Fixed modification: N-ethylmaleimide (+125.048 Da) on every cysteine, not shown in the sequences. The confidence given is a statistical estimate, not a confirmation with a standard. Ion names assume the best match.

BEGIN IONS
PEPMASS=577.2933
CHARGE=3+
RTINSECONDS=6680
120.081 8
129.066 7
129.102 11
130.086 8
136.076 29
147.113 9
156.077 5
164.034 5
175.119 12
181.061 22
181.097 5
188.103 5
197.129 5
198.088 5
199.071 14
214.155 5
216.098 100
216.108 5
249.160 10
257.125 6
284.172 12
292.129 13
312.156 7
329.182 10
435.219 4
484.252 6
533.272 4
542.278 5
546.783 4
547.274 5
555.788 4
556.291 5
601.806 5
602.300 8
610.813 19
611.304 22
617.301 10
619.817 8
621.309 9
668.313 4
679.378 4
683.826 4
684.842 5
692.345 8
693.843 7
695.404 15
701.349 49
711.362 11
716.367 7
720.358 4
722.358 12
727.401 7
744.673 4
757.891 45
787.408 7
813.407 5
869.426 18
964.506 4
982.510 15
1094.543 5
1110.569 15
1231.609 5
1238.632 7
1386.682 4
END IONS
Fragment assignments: 147.113 y1, 284.172 y2, 484.252 y4, 621.309 y5, 722.358 y6, 869.426 y7, 435.219 y7^2, 982.510 y8, 1110.569 y9, 555.788 y9^2, 1238.632 y10, 619.817 y10^2, 701.349 y11^2, 757.891 y12^2, 216.098 b2, 329.182 b3, 129.102 y1-H2O, 130.086 y1-NH3, 964.506 y8-H2O, 546.783 y9-H2O^2, 547.274 y9-NH3^2, 610.813 y10-H2O^2, 611.304 y10-NH3^2, 692.345 y11-H2O^2, 813.407 y13-NH3^2, 198.088 b2-H2O, 199.071 b2-NH3, 312.156 b3-NH3, 188.103 a2, 257.125 QQ internal, 292.129 YQ internal, 533.272 QIYQ internal, 120.081 immonium F, 136.076 immonium Y
Likeliest peptide: SQIYQQLFTHAEHK
Estimated probability: 0.99
Mods: none; Chemical formula: C78H116N22O23; Calculated mass: 1728.8584 Da; Mass error: -0.2 ppm; Matched intensity: 71%; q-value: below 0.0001; Protein match: E3 SUMO-protein ligase RanBP2 (Nup358, A0A0B4K7J2); Taxon: Drosophila melanogaster; Residues the ladder does not order: S1-Q2, A11-E12

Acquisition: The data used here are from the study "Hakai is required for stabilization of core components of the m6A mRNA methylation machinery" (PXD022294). The sample was sourced from Drosophila melanogaster. The sample: strain: S2R+; material: cells; genotype: control knockdown (lacZ dsRNA). enzyme=trypsin. Data were collected with HCD fragmentation on Q Exactive Plus.